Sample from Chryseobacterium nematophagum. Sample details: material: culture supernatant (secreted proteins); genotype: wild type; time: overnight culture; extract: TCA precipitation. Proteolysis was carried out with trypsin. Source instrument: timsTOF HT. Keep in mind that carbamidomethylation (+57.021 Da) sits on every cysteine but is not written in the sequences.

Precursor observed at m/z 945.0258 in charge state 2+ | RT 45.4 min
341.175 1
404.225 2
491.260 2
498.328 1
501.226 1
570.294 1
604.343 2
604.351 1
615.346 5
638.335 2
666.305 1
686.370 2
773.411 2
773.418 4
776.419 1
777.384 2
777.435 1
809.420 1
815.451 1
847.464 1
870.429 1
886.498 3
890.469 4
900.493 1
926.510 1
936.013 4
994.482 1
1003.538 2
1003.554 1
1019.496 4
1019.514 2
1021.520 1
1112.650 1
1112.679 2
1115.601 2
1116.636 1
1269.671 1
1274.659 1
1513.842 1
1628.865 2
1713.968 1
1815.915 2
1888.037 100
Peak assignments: 615.346 (y6); 686.370 (y7); 773.418 (y8); 886.498 (y9); 1112.679 (y11); 1513.842 (y15); 777.384 (b7); 890.469 (b8); 1003.554 (b9); 1116.636 (b10); 1628.865 (b16); 936.013 (parent-H2O++)
Possible identities:
  IFDESGKLILSAPLGSNK, 90%
PTMs: none
Monoisotopic mass: 1888.0306 Da
Backbone bonds with an ion: 8 of 17
From protein: T9SS C-terminal target domain-containing protein (D1632_17685, A0A3M7L5X6)
Measured neutral mass: 1888.037 Da
Residues whose order the peaks leave open: I1-D3, E4-K7, P13-S16, N17-K18